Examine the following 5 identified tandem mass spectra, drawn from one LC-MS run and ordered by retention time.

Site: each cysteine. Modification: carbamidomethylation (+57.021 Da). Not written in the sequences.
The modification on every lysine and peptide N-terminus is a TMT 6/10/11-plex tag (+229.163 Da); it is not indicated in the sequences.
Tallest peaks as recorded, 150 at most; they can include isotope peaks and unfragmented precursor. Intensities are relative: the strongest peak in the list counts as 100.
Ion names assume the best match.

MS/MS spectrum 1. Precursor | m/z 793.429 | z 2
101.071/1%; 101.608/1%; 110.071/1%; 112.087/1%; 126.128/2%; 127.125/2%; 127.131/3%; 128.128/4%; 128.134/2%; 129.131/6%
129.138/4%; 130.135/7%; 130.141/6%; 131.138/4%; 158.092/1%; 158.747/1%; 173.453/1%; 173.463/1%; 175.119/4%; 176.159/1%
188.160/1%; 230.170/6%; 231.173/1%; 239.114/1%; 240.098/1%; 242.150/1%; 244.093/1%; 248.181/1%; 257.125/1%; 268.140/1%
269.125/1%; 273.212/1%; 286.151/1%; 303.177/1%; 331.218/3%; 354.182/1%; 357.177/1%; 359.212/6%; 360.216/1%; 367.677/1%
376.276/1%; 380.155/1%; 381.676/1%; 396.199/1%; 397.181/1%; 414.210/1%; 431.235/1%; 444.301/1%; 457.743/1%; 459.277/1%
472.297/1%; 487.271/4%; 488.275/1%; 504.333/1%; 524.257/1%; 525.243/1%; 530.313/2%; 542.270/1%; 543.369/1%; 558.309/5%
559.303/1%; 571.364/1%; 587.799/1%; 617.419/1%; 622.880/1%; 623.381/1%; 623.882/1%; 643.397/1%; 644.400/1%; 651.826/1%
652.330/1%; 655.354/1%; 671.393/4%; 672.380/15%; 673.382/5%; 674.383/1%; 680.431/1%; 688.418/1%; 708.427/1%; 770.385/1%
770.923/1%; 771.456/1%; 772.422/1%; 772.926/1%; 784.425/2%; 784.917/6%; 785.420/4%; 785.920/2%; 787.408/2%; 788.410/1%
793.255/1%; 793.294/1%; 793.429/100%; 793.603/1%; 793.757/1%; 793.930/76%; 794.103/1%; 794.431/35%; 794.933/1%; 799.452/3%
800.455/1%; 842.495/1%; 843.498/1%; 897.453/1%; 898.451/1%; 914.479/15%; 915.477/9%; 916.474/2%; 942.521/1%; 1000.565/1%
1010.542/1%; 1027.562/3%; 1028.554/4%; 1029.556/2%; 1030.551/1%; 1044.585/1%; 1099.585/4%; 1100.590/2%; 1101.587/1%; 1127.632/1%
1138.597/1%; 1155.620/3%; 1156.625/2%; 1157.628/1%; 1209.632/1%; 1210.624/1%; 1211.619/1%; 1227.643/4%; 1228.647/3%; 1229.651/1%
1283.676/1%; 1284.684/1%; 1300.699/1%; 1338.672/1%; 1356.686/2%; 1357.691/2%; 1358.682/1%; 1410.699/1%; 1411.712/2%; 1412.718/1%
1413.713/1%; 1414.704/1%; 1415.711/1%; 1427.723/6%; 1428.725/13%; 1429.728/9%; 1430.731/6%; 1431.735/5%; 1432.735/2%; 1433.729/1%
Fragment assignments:
- y(1), 175.119
- y(2), 303.177
- y(3), 431.235
- y(5), 672.380
- y(6), 787.408
- y(8), 1028.554
- y(9), 1099.585
- y(10), 1227.643
- b(1), 359.212
- b(2), 487.271
- b(3), 558.309
- b(4), 671.393
- b(5), 799.452
- b(6), 914.479
- b(7), 1027.562
- b(8), 1155.620
- b(9), 1283.676
- y(1)-NH3, 158.092
- y(2)-NH3, 286.151
- y(3)-NH3, 414.210
- y(4)-NH3, 542.270
- y(5)-NH3, 655.354
- y(6)-NH3, 770.385
- y(10)-H2O, 1209.632
- y(10)-NH3, 1210.624
- b(6)-NH3, 897.453
- b(7)-NH3, 1010.542
- b(8)-NH3, 1138.597
- a(1), 331.218
- a(2), 459.277
- a(3), 530.313
- a(4), 643.397
- a(5), 771.456
- a(8), 1127.632
- parent-H2O++, 784.425
- parent-NH3++, 784.917
- parent++, 793.429
- LQ internal, 242.150
- QD internal, 244.093
- QQ internal, 257.125
- LQD internal, 357.177
- immonium Q, 101.071
- immonium R-NH3, 112.087
- intact tag, 230.170
- reporter, 126.128
- reporter, 127.125
- reporter, 127.131
- reporter, 128.128
- reporter, 128.134
- reporter, 129.131
- reporter, 129.138
- reporter, 130.135
- reporter, 130.141
- reporter, 131.138
- intact tag 13C, 231.173
- b(1) 13C, 360.216
- b(2) 13C, 488.275
- a(4) 13C, 644.400
- y(5) 13C, 673.382
- y(5) 13C2, 674.383
- parent-NH3++ 13C, 785.420
- parent-NH3++ 13C2, 785.920
- y(6) 13C, 788.410
- parent++ 13C, 793.930
- parent++ 13C2, 794.431
- parent++ 13C3, 794.933
- b(5) 13C, 800.455
- b(6)-NH3 13C, 898.451
- b(6) 13C, 915.477
- b(6) 13C2, 916.474
- y(8) 13C, 1029.556
- y(8) 13C2, 1030.551
- y(9) 13C, 1100.590
- y(9) 13C2, 1101.587
- b(8) 13C, 1156.625
- b(8) 13C2, 1157.628
- y(10)-NH3 13C, 1211.619
- y(10) 13C, 1228.647
- y(10) 13C2, 1229.651
- b(9) 13C, 1284.684
Proposed peptide: EQALQDLQQQR, probability 99%
Molecular formula: C63[13C]4H113N20[15N]O23 | Backbone bonds with an ion: 10 of 10 | From protein: Early endosome antigen 1 (EEA1, Q15075) | Taxon: Homo sapiens

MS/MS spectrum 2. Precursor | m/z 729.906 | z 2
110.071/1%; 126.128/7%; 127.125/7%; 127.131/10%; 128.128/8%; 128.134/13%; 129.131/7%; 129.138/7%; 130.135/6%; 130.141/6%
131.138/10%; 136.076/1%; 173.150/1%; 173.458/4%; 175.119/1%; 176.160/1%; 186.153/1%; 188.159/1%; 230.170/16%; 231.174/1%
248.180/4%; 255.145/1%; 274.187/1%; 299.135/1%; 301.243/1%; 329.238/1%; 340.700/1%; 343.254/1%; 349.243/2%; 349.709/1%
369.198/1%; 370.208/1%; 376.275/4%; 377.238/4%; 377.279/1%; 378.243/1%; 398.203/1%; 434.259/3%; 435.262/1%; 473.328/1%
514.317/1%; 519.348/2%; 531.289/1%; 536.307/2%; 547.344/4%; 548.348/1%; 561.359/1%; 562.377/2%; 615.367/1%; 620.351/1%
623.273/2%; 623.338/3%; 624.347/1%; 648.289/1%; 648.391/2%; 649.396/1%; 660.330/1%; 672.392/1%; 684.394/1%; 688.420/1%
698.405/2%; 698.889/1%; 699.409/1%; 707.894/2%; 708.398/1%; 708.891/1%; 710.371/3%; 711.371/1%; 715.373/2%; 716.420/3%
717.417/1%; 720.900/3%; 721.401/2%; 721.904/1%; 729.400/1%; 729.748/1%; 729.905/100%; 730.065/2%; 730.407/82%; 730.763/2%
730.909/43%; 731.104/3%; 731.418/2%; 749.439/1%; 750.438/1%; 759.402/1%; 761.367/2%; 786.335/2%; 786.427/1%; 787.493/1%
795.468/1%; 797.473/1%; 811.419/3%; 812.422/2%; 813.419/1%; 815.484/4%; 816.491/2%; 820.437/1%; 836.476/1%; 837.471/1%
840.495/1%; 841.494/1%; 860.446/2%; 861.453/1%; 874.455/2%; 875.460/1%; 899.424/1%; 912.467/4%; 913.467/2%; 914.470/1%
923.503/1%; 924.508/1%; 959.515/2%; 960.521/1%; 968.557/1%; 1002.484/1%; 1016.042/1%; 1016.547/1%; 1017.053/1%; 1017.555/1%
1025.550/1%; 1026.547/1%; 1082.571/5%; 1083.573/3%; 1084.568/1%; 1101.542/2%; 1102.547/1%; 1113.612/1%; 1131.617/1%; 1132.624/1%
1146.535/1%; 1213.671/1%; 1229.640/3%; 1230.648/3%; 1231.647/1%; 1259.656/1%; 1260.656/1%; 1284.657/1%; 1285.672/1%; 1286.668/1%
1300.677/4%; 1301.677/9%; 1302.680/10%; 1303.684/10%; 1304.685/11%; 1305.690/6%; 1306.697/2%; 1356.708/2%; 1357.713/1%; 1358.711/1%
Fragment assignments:
- y(1), 376.275
- y(2), 536.307
- y(3), 623.338
- y(4), 710.371
- y(5), 811.419
- y(6), 912.467
- y(7), 1025.550
- y(8), 1082.571
- b(1), 377.238
- b(2), 434.259
- b(3), 547.344
- b(4), 648.391
- b(5), 749.439
- b(6), 836.476
- b(7), 923.503
- a(1), 349.243
- a(3), 519.348
- parent-H2O++, 720.900
- parent++, 729.905
- intact tag, 230.170
- reporter, 126.128
- reporter, 127.125
- reporter, 127.131
- reporter, 128.128
- reporter, 128.134
- reporter, 129.131
- reporter, 129.138
- reporter, 130.135
- reporter, 130.141
- reporter, 131.138
- intact tag 13C, 231.174
- y(1) 13C, 377.279
- b(1) 13C, 378.243
- b(2) 13C, 435.262
- b(3) 13C, 548.348
- y(3) 13C, 624.347
- b(4) 13C, 649.396
- y(4) 13C, 711.371
- parent-H2O++ 13C, 721.401
- parent-H2O++ 13C2, 721.904
- parent++ 13C, 730.407
- parent++ 13C2, 730.909
- b(5) 13C, 750.438
- y(5) 13C, 812.422
- y(5) 13C2, 813.419
- y(6) 13C, 913.467
- y(6) 13C2, 914.470
- b(7) 13C, 924.508
- y(7) 13C, 1026.547
- y(8) 13C, 1083.573
- y(8) 13C2, 1084.568
Proposed peptide: FGLTTSSCK, probability 99%
Molecular formula: C58[13C]8H109N13[15N]2O19S | Backbone bonds with an ion: 8 of 8 | From protein: BTB/POZ domain-containing protein 16 (BTBD16, Q32M84) | Taxon: Homo sapiens
Likely interfering peptide: VYQPATISVPR (2+), giving y(1) 175.119, b(4) 717.417, y(8) 840.495, y(9) 968.557, y(10) 1131.617

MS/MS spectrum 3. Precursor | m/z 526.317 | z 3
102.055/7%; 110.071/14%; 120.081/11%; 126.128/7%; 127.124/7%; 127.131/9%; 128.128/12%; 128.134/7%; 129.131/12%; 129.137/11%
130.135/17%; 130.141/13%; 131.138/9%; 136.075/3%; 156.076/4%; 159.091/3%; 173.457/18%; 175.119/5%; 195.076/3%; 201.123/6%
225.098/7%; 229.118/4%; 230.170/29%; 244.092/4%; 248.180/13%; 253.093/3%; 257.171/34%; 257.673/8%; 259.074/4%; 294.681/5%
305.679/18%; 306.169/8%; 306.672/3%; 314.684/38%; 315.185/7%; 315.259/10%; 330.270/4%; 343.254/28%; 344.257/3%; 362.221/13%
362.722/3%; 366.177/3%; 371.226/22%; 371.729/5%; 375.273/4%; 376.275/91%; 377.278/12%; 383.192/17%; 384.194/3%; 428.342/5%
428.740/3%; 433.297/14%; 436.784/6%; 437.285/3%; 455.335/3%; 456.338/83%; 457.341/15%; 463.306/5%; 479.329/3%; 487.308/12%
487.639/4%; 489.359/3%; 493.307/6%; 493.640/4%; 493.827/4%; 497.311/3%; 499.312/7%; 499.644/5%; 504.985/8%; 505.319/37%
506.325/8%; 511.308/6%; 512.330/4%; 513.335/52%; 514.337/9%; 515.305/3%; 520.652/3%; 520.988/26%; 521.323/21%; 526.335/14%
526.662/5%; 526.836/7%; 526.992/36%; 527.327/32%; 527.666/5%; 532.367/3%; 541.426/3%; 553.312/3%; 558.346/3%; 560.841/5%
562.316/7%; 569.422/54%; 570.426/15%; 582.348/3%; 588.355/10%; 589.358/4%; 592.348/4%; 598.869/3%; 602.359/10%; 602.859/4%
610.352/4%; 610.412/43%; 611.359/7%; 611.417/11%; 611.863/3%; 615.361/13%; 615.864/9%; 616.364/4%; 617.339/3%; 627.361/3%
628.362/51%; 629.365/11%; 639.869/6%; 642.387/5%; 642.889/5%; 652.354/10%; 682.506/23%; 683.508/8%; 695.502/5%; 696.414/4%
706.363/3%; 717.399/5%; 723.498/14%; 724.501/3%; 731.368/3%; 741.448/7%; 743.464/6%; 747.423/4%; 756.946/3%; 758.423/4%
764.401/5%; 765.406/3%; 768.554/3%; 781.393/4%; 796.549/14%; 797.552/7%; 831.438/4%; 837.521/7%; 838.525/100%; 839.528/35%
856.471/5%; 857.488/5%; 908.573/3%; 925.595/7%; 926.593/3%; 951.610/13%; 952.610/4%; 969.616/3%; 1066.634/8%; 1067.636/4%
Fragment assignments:
- y(1), 376.275
- y(2), 505.319
- y(3), 652.354
- y(4), 781.393
- b(1), 343.254
- b(2), 456.338
- b(3), 569.422
- b(4), 682.506
- b(5), 796.549
- b(6), 925.595
- y(2)-H2O, 487.308
- y(3)-CH4SO, 588.355
- y(4)-CH4SO, 717.399
- y(5)-CH4SO, 831.438
- b(6)-NH3, 908.573
- a(1), 315.259
- a(2), 428.342
- a(3), 541.426
- a(5), 768.554
- parent-CH4SO+++, 504.985
- immonium E, 102.055
- intact tag, 230.170
- reporter, 126.128
- reporter, 127.124
- reporter, 127.131
- reporter, 128.128
- reporter, 128.134
- reporter, 129.131
- reporter, 129.137
- reporter, 130.135
- reporter, 130.141
- reporter, 131.138
- b(1) 13C, 344.257
- y(1) 13C, 377.278
- b(2) 13C, 457.341
- y(2) 13C, 506.325
- b(3) 13C, 570.426
- y(3)-CH4SO 13C, 589.358
- b(4) 13C, 683.508
- b(5) 13C, 797.552
- b(6) 13C, 926.593
Proposed peptide: ILLLNEM(ox)EK, probability 99%
Molecular formula: C65[13C]8H127N13[15N]2O20S | Backbone bonds with an ion: 8 of 8 | From protein: Glycogen debranching enzyme (AGL, P35573) | Taxon: Homo sapiens

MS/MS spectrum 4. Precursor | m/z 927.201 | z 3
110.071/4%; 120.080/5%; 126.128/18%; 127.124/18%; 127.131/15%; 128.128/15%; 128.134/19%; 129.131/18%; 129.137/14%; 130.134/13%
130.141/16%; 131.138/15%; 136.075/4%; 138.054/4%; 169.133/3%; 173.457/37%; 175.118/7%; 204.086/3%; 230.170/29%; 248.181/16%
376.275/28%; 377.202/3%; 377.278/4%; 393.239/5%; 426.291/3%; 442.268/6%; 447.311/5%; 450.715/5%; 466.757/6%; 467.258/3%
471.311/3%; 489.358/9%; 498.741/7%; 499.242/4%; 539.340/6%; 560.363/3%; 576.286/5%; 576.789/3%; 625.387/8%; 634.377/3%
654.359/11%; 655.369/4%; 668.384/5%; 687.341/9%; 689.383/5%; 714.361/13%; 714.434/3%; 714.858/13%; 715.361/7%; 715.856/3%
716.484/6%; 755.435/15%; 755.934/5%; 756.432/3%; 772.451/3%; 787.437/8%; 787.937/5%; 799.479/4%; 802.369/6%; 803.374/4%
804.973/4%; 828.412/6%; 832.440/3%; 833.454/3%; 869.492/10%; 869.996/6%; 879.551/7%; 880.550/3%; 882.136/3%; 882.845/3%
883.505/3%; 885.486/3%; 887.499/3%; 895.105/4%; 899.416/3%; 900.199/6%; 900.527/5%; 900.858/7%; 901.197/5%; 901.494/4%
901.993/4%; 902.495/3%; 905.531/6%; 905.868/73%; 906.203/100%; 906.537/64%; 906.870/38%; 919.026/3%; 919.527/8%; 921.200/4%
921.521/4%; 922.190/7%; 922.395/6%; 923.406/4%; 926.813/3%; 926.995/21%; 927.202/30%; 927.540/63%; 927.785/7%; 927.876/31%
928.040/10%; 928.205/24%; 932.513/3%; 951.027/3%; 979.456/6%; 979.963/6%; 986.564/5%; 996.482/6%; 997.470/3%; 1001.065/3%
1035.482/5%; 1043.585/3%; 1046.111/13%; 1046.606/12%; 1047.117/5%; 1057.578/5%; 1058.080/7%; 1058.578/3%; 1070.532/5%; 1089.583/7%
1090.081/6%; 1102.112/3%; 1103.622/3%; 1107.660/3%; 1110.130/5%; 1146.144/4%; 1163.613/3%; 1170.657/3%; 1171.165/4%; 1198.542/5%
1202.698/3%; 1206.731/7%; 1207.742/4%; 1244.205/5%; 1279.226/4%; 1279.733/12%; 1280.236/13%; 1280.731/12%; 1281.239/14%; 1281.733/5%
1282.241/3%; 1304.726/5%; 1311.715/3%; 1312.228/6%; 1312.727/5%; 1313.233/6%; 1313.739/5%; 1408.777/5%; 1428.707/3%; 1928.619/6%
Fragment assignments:
- y(1), 376.275
- y(2), 489.358
- y(4), 716.484
- y(5), 879.551
- y(7), 1107.660
- y(8), 1206.731
- y(10), 1408.777
- y(14)++, 1046.111
- y(15)++, 1110.130
- b(1), 377.202
- b(4), 689.383
- b(10)++, 787.437
- b(12)++, 901.494
- b(13)++, 951.027
- b(15)++, 1089.583
- y(9)-NH3, 1304.726
- y(12)-NH3++, 932.513
- b(2)-CH4SO, 426.291
- b(4)-CH4SO, 625.387
- parent-CH4SO+++, 905.868
- parent-H2O+++, 921.200
- parent-NH3+++, 921.521
- parent+++, 927.202
- PLKDSD internal, 885.486
- immonium Y, 136.075
- intact tag, 230.170
- reporter, 126.128
- reporter, 127.124
- reporter, 127.131
- reporter, 128.128
- reporter, 128.134
- reporter, 129.131
- reporter, 129.137
- reporter, 130.134
- reporter, 130.141
- reporter, 131.138
- y(1) 13C, 377.278
- b(10)++ 13C, 787.937
- y(5) 13C, 880.550
- b(12)++ 13C, 901.993
- b(12)++ 13C2, 902.495
- parent-CH4SO+++ 13C, 906.203
- parent-CH4SO+++ 13C2, 906.537
- parent-CH4SO+++ 13C3, 906.870
- parent+++ 13C, 927.540
- parent+++ 13C2, 927.876
- parent+++ 13C3, 928.205
- y(14)++ 13C, 1046.606
- y(14)++ 13C2, 1047.117
- b(15)++ 13C, 1090.081
- y(8) 13C, 1207.742
Proposed peptide: M(ox)LAQPLKDSDVEVYNIIK, probability 99%
Molecular formula: C117[13C]12H214N25[15N]3O36S | Backbone bonds with an ion: 12 of 17 | From protein: Serine hydroxymethyltransferase, cytosolic (SHMT1, P34896) | Taxon: Homo sapiens

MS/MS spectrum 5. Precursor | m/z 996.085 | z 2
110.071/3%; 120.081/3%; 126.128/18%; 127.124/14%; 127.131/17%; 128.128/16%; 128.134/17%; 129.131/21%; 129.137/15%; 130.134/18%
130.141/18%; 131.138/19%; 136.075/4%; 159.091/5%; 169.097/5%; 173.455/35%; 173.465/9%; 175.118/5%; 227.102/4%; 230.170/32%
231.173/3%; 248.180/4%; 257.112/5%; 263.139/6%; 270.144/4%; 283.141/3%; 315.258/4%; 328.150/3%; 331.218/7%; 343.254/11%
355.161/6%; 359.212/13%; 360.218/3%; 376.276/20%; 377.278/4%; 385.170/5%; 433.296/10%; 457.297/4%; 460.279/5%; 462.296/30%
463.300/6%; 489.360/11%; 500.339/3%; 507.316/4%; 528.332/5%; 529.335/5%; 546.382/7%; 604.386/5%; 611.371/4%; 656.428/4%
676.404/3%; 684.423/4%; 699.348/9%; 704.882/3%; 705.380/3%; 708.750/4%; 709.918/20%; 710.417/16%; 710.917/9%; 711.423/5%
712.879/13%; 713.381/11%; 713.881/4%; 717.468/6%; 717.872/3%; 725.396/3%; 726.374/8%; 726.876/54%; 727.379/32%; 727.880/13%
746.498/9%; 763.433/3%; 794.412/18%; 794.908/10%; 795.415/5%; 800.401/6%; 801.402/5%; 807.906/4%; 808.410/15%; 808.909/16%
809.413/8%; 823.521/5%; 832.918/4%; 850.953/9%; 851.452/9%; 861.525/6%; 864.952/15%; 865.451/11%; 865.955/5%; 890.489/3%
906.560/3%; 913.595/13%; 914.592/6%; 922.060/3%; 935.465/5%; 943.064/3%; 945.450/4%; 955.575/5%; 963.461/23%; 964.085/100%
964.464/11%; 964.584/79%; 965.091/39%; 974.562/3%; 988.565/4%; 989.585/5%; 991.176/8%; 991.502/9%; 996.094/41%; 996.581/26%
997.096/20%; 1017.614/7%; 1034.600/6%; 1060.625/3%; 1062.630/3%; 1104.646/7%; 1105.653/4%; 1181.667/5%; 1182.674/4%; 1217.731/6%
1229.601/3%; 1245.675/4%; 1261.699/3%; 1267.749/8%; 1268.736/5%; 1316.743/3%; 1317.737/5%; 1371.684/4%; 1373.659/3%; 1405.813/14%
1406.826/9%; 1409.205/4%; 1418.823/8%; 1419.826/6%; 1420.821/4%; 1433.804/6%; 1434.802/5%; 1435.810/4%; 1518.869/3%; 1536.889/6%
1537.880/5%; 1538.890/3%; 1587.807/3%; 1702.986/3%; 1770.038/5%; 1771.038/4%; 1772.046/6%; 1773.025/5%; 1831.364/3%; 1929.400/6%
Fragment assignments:
- y(1), 376.276
- y(2), 433.296
- y(3), 546.382
- y(5), 746.498
- y(6), 861.525
- y(8), 1017.614
- y(9), 1104.646
- y(10), 1217.731
- b(1), 343.254
- b(3), 528.332
- b(7), 974.562
- b(10), 1245.675
- b(4)-CH4SO, 611.371
- b(6)-CH4SO, 823.521
- b(10)-CH4SO, 1181.667
- a(1), 315.258
- a(3), 500.339
- parent-CH4SO++, 964.085
- intact tag, 230.170
- reporter, 126.128
- reporter, 127.124
- reporter, 127.131
- reporter, 128.128
- reporter, 128.134
- reporter, 129.131
- reporter, 129.137
- reporter, 130.134
- reporter, 130.141
- reporter, 131.138
- intact tag 13C, 231.173
- y(1) 13C, 377.278
- parent-CH4SO++ 13C, 964.584
- parent-CH4SO++ 13C2, 965.091
- y(9) 13C, 1105.653
- b(10)-CH4SO 13C, 1182.674
Proposed peptide: LGQM(ox)VLSGVDTVLGK, probability 90%
Molecular formula: C82[13C]8H157N19[15N]2O26S | Backbone bonds with an ion: 10 of 14 | From protein: Perilipin-3 (PLIN3, O60664) | Taxon: Homo sapiens

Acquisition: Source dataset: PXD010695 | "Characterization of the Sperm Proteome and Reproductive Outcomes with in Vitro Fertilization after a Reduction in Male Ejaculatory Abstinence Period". Source species: Homo sapiens. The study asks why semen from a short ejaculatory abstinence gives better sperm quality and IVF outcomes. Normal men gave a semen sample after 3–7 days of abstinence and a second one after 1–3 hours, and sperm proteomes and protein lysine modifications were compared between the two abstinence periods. Recorded for this sample: material: sperm from semen; clinical group: normal. The peptides come from proteins digested with trypsin. The fragmentation method was HCD, and the measurements were made on Orbitrap Fusion.